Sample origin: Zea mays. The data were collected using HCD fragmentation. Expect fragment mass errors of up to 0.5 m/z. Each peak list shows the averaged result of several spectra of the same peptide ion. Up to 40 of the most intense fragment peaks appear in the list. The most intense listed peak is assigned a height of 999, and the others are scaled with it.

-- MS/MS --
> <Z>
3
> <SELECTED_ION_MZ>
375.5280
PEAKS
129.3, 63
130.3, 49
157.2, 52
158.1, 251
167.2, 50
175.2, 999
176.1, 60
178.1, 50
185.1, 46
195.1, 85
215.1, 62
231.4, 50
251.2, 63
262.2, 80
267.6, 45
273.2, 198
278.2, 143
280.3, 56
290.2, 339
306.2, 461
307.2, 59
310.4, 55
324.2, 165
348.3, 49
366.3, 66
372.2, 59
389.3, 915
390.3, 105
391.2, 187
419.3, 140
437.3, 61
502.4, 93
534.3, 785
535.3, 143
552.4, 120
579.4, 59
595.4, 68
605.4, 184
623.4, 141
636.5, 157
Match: EGHLDAIVDR
Probability correct: 0.99
Alternative assignments: none
Mods: none | Molecular formula: C47H77N15O17 | Intensity explained: 78% | Residues the ladder does not order: E1-H3
Assignments:
  157.2 y1-H2O
  158.1 y1-NH3
  175.2 y1
  195.1 y3²⁺
  273.2 y2-NH3
  290.2 y2
  306.2 b3-H2O
  324.2 b3
  372.2 y3-NH3
  389.3 y3
  390.3 y3 13C
  419.3 b4-H2O
  437.3 b4
  502.4 y4
  534.3 b5-H2O
  535.3 b5-H2O 13C
  552.4 b5
  605.4 b6-H2O
  623.4 b6